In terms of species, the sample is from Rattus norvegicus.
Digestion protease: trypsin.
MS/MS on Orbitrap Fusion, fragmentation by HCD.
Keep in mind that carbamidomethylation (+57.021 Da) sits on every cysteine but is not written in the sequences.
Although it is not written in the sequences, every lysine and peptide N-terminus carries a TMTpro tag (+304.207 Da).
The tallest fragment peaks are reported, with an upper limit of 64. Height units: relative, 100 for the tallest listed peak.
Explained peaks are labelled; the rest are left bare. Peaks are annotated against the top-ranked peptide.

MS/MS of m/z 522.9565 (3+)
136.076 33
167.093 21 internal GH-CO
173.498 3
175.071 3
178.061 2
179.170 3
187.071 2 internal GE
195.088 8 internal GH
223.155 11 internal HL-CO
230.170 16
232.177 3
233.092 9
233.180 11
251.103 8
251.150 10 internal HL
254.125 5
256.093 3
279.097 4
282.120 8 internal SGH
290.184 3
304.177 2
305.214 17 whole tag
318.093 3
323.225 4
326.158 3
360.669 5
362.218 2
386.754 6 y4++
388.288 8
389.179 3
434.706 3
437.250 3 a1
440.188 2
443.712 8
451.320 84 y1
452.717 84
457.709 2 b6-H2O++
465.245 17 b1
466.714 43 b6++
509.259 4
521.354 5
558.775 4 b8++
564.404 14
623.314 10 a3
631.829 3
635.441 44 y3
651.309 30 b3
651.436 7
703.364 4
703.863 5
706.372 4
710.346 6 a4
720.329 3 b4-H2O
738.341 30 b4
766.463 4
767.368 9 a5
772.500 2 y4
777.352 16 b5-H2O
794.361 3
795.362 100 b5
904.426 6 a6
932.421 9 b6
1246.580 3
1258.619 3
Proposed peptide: CGESGHLAK (95%)
Theoretical neutral mass: 1565.8481 Da
Precursor error: -0.3 ppm
Cleavages seen: 6 of 8
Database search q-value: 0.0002
Residues the ladder does not order: G2-E3, L7-A8